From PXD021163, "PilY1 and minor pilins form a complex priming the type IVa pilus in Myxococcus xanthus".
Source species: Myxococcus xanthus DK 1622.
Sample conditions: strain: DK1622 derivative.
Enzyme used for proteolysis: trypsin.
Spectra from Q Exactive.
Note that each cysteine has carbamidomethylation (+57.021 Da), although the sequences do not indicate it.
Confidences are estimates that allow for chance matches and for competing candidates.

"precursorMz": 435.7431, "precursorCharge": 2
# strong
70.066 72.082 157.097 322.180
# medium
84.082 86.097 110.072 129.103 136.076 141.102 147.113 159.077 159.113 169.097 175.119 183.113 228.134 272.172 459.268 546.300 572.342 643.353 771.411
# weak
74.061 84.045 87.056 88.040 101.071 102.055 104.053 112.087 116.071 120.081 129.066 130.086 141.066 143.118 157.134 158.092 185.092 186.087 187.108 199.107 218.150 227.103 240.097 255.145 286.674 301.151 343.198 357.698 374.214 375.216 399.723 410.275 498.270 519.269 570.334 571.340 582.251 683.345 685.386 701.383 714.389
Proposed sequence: VGAPSGVQR
Confidence: almost certain
Alternative assignments: none found
Share of listed intensity explained: 60% | Cleavages seen: 6 of 8 | Taxon: Myxococcus xanthus | Observed mass: 869.472 Da | Order taken from the database: G6-Q8
Marked peaks: imm. P 70.066 | imm. V 72.082 | imm. Q-NH3 84.045 | imm. Q 101.071 | imm. R-NH3 112.087 | int(GA) 129.066 | a2 129.103 | int(AP-CO) 141.102 | b2 157.097 | y1-NH3 158.092 | int(AP) 169.097 | y1 175.119 | int(PS) 185.092 | b3 228.134 | y6(2+) 322.180 | y7(2+) 357.698 | y4 459.268 | y5 546.300 | y6 643.353 | y7 714.389 | y8 771.411